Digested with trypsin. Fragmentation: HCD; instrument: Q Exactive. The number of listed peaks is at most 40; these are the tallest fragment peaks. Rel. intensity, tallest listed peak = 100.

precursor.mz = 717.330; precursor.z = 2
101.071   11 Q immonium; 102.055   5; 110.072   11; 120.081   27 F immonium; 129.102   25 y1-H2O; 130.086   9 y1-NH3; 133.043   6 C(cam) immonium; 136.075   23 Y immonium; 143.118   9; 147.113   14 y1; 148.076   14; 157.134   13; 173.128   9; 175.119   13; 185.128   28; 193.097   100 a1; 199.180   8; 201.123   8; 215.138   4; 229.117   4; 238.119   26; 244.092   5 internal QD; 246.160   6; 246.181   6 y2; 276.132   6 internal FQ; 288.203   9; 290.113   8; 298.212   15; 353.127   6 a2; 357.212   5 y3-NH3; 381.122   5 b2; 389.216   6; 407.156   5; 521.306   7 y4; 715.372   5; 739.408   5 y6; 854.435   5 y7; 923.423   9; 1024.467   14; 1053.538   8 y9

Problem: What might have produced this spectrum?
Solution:
- (+57.02)-YC(+57.02)AQDAFFQVK 90%

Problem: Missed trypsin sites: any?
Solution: Zero.